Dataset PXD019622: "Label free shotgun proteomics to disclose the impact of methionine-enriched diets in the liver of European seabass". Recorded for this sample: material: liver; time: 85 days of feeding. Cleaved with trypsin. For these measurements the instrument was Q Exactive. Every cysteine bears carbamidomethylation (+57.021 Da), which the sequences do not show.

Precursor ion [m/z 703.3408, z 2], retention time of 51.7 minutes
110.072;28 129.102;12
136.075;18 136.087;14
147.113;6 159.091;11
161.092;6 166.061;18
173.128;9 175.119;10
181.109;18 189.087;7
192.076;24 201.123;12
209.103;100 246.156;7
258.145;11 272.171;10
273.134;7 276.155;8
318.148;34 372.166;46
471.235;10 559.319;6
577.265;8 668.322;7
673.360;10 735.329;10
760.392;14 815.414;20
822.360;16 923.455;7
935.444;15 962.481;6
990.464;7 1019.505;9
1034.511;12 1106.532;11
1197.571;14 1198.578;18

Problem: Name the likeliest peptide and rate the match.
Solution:
  AHYVLSGTWDEK: 0.99

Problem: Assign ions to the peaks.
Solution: y1 = 147.113 | y2 = 276.155 | y4 = 577.265 | y6 = 735.329 | y7 = 822.360 | y8 = 935.444 | y9 = 1034.511 | y10 = 1197.571 | b2 = 209.103 | b3 = 372.166 | b4 = 471.235 | y1-H2O = 129.102 | y2-H2O = 258.145 | a2 = 181.109 | internal-LS-CO = 173.128 | internal-LS = 201.123 | H immonium = 110.072 | Y immonium = 136.075 | W immonium = 159.091 | y10 iso1 = 1198.578